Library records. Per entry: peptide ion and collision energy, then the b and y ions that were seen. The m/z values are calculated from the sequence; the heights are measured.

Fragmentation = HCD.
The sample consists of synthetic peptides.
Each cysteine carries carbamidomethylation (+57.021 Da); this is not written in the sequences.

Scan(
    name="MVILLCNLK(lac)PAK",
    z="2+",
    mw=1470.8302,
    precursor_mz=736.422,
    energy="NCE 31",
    mass=[147.1128, 218.1499, 231.1162, 315.2027, 344.2002, 457.2843, 515.3188, 564.8259, 570.3683, 628.4028, 730.3990, 742.4457, 902.4764, 1015.5605, 1128.6445],
    intensity=[19, 14, 100, 93, 54, 17, 26, 1, 5, 4, 2, 14, 1, 2, 1],
    annotation=["y(1)", "y(2)", "b(2)", "y(3)", "b(3)", "b(4)", "y(4)", "y(9)(2+)", "b(5)", "y(5)", "b(6)", "y(6)", "y(7)", "y(8)", "y(9)"]
)

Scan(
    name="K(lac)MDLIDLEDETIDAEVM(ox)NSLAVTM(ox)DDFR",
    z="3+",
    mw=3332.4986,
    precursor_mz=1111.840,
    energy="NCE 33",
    mass=[175.1190, 322.1874, 332.1638, 437.2143, 447.1908, 552.2413, 560.2748, 673.3589, 788.3859, 800.3243, 899.3928, 970.4299, 1083.5139, 1170.5459, 1284.5889],
    intensity=[47, 100, 30, 28, 81, 17, 46, 22, 26, 62, 27, 53, 17, 14, 23],
    annotation=["y(1)", "y(2)", "b(2)", "y(3)", "b(3)", "y(4)", "b(4)", "b(5)", "b(6)", "y(6)", "y(7)", "y(8)", "y(9)", "y(10)", "y(11)"]
)

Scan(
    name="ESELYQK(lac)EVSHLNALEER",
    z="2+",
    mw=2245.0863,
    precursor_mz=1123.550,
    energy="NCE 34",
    mass=[175.1190, 304.1616, 346.1245, 433.2041, 459.2086, 546.2882, 617.3253, 731.3682, 844.4523, 981.5112, 1068.5432, 1167.6117, 1296.6543, 1496.7704, 1624.8290],
    intensity=[75, 29, 57, 19, 21, 39, 18, 28, 41, 37, 100, 58, 75, 55, 38],
    annotation=["y(1)", "y(2)", "b(3)", "y(3)", "b(4)", "y(4)", "y(5)", "y(6)", "y(7)", "y(8)", "y(9)", "y(10)", "y(11)", "y(12)", "y(13)"]
)

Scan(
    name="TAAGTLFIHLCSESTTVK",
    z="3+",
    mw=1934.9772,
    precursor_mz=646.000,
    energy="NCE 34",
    mass=[147.1128, 173.0921, 244.1292, 246.1812, 347.2289, 376.1953, 448.2766, 581.2820, 711.3583, 751.3832, 882.4535, 911.4139, 1024.4979, 1161.5569, 1274.6409],
    intensity=[77, 100, 23, 19, 14, 10, 11, 23, 20, 9, 26, 34, 31, 50, 18],
    annotation=["y(1)", "b(2)", "b(3)", "y(2)", "y(3)", "y(7)(2+)", "y(4)", "y(10)(2+)", "y(12)(2+)", "y(7)", "y(16)(2+)", "y(8)", "y(9)", "y(10)", "y(11)"]
)

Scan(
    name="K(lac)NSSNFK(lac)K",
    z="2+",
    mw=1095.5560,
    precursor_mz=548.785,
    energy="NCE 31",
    mass=[147.1128, 302.1403, 315.1663, 347.2289, 348.1898, 402.1983, 489.2303, 494.2973, 603.2733, 608.3402, 695.3723, 750.3417, 782.4043, 896.4472, 950.4578],
    intensity=[49, 2, 62, 59, 9, 24, 5, 16, 3, 15, 28, 12, 100, 74, 3],
    annotation=["y(1)", "b(5)(2+)", "b(2)", "y(2)", "y(5)(2+)", "b(3)", "b(4)", "y(3)", "b(5)", "y(4)", "y(5)", "b(6)", "y(6)", "y(7)", "b(7)"]
)

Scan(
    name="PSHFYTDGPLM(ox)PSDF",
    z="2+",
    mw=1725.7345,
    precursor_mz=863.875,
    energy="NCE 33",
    mass=[166.0863, 185.0921, 281.1132, 322.1510, 368.1452, 453.1931, 465.1980, 469.2194, 501.7194, 558.2615, 612.2334, 632.2827, 733.3304, 848.3574, 905.3788, 1115.5156, 1262.5510],
    intensity=[15, 40, 18, 11, 11, 7, 100, 14, 21, 10, 7, 16, 4, 23, 29, 43, 30],
    annotation=["y(1)", "b(2)", "y(2)", "b(3)", "y(3)", "b(8)(2+)", "y(4)", "b(4)", "b(9)(2+)", "b(10)(2+)", "y(5)", "b(5)", "b(6)", "b(7)", "b(8)", "b(10)", "b(11)"]
)

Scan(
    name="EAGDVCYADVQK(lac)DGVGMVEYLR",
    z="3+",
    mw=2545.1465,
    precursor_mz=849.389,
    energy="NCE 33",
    mass=[175.1190, 201.0870, 288.2030, 373.1354, 451.2664, 472.2038, 580.3090, 679.3774, 810.4178, 867.4393, 966.5077, 1023.5292, 1138.5562, 1338.6722],
    intensity=[27, 5, 26, 6, 15, 7, 15, 19, 11, 100, 10, 40, 31, 14],
    annotation=["y(1)", "b(2)", "y(2)", "b(4)", "y(3)", "b(5)", "y(4)", "y(5)", "y(6)", "y(7)", "y(8)", "y(9)", "y(10)", "y(11)"]
)

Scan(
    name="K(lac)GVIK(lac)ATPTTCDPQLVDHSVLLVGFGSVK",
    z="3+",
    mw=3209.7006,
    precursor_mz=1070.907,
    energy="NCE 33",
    mass=[147.1128, 246.1812, 258.1448, 333.2133, 357.2133, 371.2289, 390.2347, 470.2973, 537.3031, 594.3246, 670.4134, 693.3930, 741.4505, 806.4771, 842.4982, 898.0093, 919.5612, 1018.6295, 1105.6616, 1242.7205, 1309.1990, 1357.7474, 1456.8158, 1569.8999, 1795.0112, 1910.0382],
    intensity=[5, 3, 28, 4, 100, 2, 11, 19, 6, 34, 6, 14, 4, 9, 4, 20, 11, 4, 10, 11, 2, 12, 8, 4, 16, 2],
    annotation=["y(1)", "y(2)", "b(2)", "y(3)", "b(3)", "b(6)(2+)", "y(4)", "b(4)", "y(5)", "y(6)", "b(5)", "y(7)", "b(6)", "y(8)", "b(7)", "y(17)(2+)", "y(9)", "y(10)", "y(11)", "y(12)", "b(23)(2+)", "y(13)", "y(14)", "y(15)", "y(17)", "y(18)"]
)